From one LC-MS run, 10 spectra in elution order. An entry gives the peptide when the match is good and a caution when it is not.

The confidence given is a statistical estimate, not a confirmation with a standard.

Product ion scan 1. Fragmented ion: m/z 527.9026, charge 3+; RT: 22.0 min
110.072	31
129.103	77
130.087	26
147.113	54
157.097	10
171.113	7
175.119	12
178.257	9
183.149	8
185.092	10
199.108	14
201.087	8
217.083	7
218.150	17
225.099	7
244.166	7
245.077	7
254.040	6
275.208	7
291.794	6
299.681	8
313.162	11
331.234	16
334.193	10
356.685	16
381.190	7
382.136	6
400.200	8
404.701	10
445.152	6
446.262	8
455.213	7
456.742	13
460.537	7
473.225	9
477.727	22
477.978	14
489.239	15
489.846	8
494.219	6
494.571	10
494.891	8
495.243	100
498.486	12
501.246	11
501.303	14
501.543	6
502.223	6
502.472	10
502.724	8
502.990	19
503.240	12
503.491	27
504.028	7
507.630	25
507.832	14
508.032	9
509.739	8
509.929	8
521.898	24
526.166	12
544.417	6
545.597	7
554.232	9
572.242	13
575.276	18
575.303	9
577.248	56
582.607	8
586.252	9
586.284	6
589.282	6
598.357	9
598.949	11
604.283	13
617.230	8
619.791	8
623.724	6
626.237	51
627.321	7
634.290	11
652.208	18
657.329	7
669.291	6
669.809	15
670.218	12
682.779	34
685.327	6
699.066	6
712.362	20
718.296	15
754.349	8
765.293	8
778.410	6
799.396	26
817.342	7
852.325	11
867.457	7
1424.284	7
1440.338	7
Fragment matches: y1 +K 147.113; y2 +A 218.150; y3 +L 331.234; y4 +D 446.262; y5 +E 575.303; y6 +H 712.362; y6^2+ 356.685; y7 +S 799.396; y7^2+ 400.200; y8^2+ +L 456.742; y11^2+ +DGS 586.284; b4 526.166; b6 +GS 670.218; b11^2+ 626.237; b12^2+ +L 682.779; b13^2+ +A 718.296; y1-H2O 129.103; y1-NH3 130.087; b3-H3PO4 313.162; b6-H3PO4 572.242; b6-H2O 652.208; b7-H3PO4 685.327; b7-H2O 765.293; b8-H2O 852.325; b9-H3PO4^2+ 455.213; b11-H3PO4^2+ 577.248; b11-H2O^2+ 617.230; prec-H3PO4^3+ 495.243; prec-H2O^3+ 521.898; internal-ED-CO 217.083; internal-SH 225.099; internal-ED 245.077; internal-HED 382.136; immonium H 110.072
Peptide candidates:
1. RS[+79.9663]SDGSLSHEDLAK | possible
2. RSS[+79.9663]DGSLSHEDLAK | possible
Protein match: Liprin-alpha 1 (Ppfia1, B8QI33) | Taxon: Mus musculus | Measured neutral mass: 1580.686 Da

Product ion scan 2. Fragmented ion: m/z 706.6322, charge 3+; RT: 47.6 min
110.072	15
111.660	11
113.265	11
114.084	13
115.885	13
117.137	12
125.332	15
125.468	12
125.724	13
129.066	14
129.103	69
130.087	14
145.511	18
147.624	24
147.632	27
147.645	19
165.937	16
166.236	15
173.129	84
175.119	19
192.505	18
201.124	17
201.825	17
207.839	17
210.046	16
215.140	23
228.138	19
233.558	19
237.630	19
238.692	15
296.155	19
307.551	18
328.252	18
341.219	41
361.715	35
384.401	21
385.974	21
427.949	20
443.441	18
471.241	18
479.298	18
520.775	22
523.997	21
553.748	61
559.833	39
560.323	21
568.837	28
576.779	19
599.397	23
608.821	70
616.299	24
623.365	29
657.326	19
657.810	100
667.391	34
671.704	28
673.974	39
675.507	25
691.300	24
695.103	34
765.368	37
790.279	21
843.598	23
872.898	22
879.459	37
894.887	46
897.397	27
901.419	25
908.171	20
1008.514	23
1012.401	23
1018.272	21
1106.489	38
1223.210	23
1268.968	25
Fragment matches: y1 +R 175.119; y6 765.368; y9 +PED 1106.489; y9^2+ 553.748; b9 1012.401; y6-H3PO4 667.391; y9-H3PO4 1008.514; prec-H3PO4^3+ 673.974
Peptide candidates:
1. KNS[+79.9663]TDLDSAPEDPTS[+79.9663]PKR | unlikely
2. KNST[+79.9663]DLDSAPEDPTS[+79.9663]PKR | unlikely
3. KNSTDLDS[+79.9663]APEDPTS[+79.9663]PKR | unlikely
Measured neutral mass: 2116.875 Da

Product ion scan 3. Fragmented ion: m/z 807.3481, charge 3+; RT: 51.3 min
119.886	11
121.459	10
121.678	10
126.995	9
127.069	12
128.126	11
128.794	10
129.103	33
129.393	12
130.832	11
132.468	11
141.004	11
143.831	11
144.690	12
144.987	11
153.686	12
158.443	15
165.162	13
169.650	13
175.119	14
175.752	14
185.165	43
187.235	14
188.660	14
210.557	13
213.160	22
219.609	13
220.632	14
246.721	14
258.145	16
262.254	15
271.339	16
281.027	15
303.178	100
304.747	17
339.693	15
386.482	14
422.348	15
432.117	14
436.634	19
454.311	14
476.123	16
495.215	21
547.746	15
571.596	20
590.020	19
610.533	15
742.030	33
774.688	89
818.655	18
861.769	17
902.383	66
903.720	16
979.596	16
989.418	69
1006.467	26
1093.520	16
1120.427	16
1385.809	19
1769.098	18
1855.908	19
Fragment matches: y1 +R 175.119; y2 +Q 303.178; y7 902.383; y8 +S 989.418; y8^2+ 495.215; b2 +LV 213.160; a2 185.165; prec-H3PO4^3+ 774.688
Peptide candidates:
1. LVEKES[+79.9663]QES[+79.9663]LKSPEEEDQR | probable
Protein match: Nestin (Nes, Q6P5H2) | Taxon: Mus musculus | Measured neutral mass: 2419.022 Da | Stretches of unproven order: L1-V2, E3-K11, P13-D17

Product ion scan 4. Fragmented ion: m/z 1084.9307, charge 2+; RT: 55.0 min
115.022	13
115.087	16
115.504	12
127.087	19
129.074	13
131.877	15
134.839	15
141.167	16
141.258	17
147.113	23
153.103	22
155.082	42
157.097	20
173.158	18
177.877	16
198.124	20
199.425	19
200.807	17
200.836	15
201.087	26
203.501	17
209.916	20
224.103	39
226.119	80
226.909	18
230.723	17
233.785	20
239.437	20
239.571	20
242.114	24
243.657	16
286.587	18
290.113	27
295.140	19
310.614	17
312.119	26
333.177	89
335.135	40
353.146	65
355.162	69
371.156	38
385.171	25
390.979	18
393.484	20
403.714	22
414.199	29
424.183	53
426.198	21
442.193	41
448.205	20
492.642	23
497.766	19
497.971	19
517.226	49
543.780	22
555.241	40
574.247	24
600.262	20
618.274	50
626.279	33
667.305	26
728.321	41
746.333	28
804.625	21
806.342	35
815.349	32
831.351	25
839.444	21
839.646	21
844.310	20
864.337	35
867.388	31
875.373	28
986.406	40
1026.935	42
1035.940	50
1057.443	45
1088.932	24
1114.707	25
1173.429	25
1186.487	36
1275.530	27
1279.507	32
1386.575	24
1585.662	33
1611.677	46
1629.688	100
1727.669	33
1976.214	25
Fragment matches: y1 +K 147.113; y3 +GE 333.177; y4 +D 448.205; y8 844.310; y11 +AEE 1173.429; y16 1727.669; y16^2+ 864.337; b2 +GP 155.082; b3 +S 242.114; b4 +E 371.156; b5 +A 442.193; b7 +PQ 667.305; b9 +EA 867.388; y5-H3PO4 517.226; y6-H3PO4 618.274; y8-H3PO4 746.333; y9-H3PO4 875.373; y13-H3PO4 1275.530; y16-H3PO4 1629.688; y16-H3PO4^2+ 815.349; b3-H2O 224.103; b4-H2O 353.146; b5-H2O 424.183; a2 127.087; a5 414.199; prec-H3PO4^2+ 1035.940; internal-PQE 355.162; internal-PSEA 385.171; internal-EAPQ 426.198; internal-PQEAE 555.241; internal-PQEAEA 626.279
Peptide candidates:
1. GPSEAPQEAEAEEGATS[+79.9663]DGEK | probable
Protein match: A-kinase anchor protein 12 (Akap12, Q9WTQ5) | Taxon: Mus musculus | Measured neutral mass: 2167.847 Da | Stretches of unproven order: G1-P2, P6-Q7, E8-A9, A11-E13, G14-S17, G19-E20

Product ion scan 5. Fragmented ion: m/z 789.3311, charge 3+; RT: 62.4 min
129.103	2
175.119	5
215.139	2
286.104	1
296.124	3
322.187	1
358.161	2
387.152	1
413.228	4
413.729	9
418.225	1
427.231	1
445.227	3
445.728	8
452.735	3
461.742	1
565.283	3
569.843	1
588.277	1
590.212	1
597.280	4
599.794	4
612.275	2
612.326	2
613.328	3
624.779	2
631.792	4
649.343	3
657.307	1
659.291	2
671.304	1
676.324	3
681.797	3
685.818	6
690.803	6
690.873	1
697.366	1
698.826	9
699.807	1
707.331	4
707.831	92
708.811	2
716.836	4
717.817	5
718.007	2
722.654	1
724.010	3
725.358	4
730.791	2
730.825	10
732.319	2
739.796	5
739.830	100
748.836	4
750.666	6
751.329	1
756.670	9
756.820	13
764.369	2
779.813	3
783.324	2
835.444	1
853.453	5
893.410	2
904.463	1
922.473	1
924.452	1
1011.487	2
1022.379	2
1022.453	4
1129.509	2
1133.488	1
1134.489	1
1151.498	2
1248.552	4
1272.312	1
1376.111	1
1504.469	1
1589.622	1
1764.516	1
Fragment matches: y1 +R 175.119; y2 +F 322.187; y5 +QQA 649.343; y6 +D 764.369; y7 +E 893.410; y8 +E 1022.453; y9 +E 1151.498; y10 +P 1248.552; y10^2+ 624.779; y9-H2O 1133.488; y11-H3PO4^2+ 659.291; b5-H3PO4 612.275; b6-H3PO4 725.358; b7-H3PO4 853.453; b7-H3PO4^2+ 427.231; prec-H3PO4^3+ 756.670; prec-H2O^3+ 783.324; y9-H2O isotope 1134.489
Peptide candidates:
1. ERQES[+79.9663]LKS[+79.9663]PEEEDQQAFR | probable
Protein match: Nestin (Nes, Q6P5H2) | Taxon: Mus musculus | Measured neutral mass: 2364.971 Da | Stretches of unproven order: E1-S8, Q14-A16

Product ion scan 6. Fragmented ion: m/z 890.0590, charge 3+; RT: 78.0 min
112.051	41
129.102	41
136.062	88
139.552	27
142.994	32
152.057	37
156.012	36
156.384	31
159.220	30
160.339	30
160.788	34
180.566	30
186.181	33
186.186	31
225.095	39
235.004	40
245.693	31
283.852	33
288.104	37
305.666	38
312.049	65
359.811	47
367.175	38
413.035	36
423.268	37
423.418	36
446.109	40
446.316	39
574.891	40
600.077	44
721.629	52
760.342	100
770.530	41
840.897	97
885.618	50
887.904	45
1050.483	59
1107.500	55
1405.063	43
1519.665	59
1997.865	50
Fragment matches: y11 1050.483; y12 +G 1107.500; y18 1519.665; y18^2+ 760.342; y21^2+ +PGT 887.904
Peptide candidates:
1. S[+79.9663]TGQLNVNPGTPGSGGGGGGSGNTTTAER | possible
2. ST[+79.9663]GQLNVNPGTPGSGGGGGGSGNTTTAER | unlikely
Measured neutral mass: 2667.155 Da

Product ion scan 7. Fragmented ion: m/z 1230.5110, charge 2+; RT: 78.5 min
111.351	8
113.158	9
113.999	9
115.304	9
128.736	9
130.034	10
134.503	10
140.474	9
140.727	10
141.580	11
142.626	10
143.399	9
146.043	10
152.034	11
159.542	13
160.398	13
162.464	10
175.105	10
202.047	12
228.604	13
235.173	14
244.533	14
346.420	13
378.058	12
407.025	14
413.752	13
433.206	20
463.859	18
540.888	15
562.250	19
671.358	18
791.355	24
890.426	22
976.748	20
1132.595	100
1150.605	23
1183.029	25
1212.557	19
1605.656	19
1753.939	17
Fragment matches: y3 +EER 433.206; y4 +E 562.250; y6 +TQ 791.355; y7 +V 890.426; y14-H3PO4 1605.656
Peptide candidates:
1. LNQSGASVGTDEES[+79.9663]DVTQEEER | possible
2. LNQSGASVGT[+79.9663]DEESDVTQEEER | unlikely
Measured neutral mass: 2459.007 Da

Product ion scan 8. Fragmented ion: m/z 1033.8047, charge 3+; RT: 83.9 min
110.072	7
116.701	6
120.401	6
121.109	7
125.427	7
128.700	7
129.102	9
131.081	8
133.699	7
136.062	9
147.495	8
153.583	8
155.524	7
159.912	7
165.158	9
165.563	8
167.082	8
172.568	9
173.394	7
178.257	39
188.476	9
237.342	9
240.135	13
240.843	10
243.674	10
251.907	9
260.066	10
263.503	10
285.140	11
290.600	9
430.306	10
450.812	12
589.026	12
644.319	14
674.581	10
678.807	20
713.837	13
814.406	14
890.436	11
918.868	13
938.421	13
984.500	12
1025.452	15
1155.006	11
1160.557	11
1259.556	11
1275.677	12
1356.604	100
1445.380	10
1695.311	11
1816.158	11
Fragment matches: y10 938.421; y11 +S 1025.452; y13 +SF 1259.556; y14 +P 1356.604; y14^2+ 678.807; b8-H3PO4 890.436; immonium H 110.072
Peptide candidates:
1. S[+79.9663]SPKEELHPTASSQLAPSFSSSSSSSSGPR | unlikely
2. SS[+79.9663]PKEELHPTASSQLAPSFSSSSSSSSGPR | unlikely
Measured neutral mass: 3098.392 Da

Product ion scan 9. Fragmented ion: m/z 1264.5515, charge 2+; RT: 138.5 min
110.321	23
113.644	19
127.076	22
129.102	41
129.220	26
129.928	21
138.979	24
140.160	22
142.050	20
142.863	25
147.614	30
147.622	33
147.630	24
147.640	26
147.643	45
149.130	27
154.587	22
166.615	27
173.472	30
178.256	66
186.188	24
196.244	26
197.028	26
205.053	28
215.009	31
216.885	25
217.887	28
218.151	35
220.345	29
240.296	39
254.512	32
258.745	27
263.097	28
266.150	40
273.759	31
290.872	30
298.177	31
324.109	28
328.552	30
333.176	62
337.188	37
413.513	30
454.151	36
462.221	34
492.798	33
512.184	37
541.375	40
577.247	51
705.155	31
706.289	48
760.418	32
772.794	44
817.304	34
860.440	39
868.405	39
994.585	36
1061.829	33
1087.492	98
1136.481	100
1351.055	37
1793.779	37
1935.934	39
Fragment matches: y2 +AK 218.151; y3 +D 333.176; y4 +E 462.221; y5 +D 577.247; y6 +E 706.289; y1-H2O 129.102; y21-NH3^2+ 1087.492; b4-H3PO4 337.188
Peptide candidates:
1. GS[+79.9663]LPPAALESSDSTNTTIEDEDAK | possible
2. GSLPPAALESSDSTNT[+79.9663]TIEDEDAK | unlikely
3. GSLPPAALESSDSTNTT[+79.9663]IEDEDAK | unlikely
4. GSLPPAALESSDS[+79.9663]TNTTIEDEDAK | unlikely
Measured neutral mass: 2527.088 Da

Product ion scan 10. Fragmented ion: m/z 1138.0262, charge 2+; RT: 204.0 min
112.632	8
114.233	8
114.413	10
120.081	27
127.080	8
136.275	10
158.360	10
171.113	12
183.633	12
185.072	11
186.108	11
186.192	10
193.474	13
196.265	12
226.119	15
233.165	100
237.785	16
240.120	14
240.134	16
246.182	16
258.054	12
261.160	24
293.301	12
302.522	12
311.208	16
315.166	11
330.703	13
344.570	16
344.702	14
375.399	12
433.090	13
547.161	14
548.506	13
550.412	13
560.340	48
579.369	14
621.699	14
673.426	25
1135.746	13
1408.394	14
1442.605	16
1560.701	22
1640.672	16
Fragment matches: y2 +VK 246.182; y5 +SNL 560.340; y6 +I 673.426; y12 1442.605; b2 +FI 261.160; y14-H3PO4 1560.701; y14-H2O 1640.672; a2 233.165; internal-IG 171.113; internal-ISN 315.166; immonium F 120.081
Peptide candidates:
1. FIIGSVSEDNS[+79.9663]EDEISNLVK | likely
2. FIIGSVS[+79.9663]EDNSEDEISNLVK | unlikely
Protein match: Acetyl-CoA carboxylase 1 (Acaca, Q5SWU9) | Taxon: Mus musculus | Measured neutral mass: 2274.038 Da

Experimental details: The material is from Mus musculus. Digest: trypsin. Mass spectrometer used: LTQ Orbitrap Elite.